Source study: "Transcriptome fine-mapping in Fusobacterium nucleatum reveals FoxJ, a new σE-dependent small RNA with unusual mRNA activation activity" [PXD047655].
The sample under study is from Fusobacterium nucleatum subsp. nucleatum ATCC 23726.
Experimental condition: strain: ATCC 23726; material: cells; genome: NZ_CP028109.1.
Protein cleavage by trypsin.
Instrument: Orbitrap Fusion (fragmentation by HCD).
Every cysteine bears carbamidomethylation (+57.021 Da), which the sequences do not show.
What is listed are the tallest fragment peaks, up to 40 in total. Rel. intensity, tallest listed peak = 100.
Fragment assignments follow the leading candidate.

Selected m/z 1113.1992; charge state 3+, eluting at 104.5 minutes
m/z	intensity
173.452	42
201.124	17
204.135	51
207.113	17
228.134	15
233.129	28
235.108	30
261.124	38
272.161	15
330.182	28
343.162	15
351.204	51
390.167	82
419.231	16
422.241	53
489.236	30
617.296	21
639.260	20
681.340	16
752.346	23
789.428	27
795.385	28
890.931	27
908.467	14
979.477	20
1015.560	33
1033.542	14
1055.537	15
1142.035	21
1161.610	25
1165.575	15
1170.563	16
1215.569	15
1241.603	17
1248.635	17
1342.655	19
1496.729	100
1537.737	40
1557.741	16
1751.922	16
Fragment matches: y2 +GK (204.135); y3 +F (351.204); y4 +A (422.241); y6 +CV (681.340); y7 +N (795.385); y8 +I (908.467); y9 +F (1055.537); y10 +D (1170.563); y11 +A (1241.603); y12 +T (1342.655); y14 +SQ (1557.741); b2 +FS (235.108); b4 +IA (419.231); b7 +VDR (789.428); b9 +PF (1033.542); b10 +Q (1161.610); b11 +S (1248.635); b14 +SSD (1537.737); b16^2+ +KN(+0.98) (890.931); b21^2+ (1142.035); b22^2+ +F (1215.569); b3-H2O (330.182); a2 (207.113); internal-SI (201.124); internal-IN (228.134); internal-SIA (272.161)
Best match: FSIAVDRPFQSSSDKN(+0.98)SQTADFINCVAFGK
Match confidence: 95%
Mods: deamidation on N16
Mass error: +1.1 ppm
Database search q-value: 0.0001
Protein: Single-stranded DNA-binding protein (ssb, Q8RE26)
Location: 28-57
Species: Fusobacterium nucleatum
Measured neutral mass: 3336.576 Da
Stretches of unproven order: F1-S2, I3-A4, V5-R7, P8-F9, S12-D14, K15-N16, S17-Q18, C25-V26, G29-K30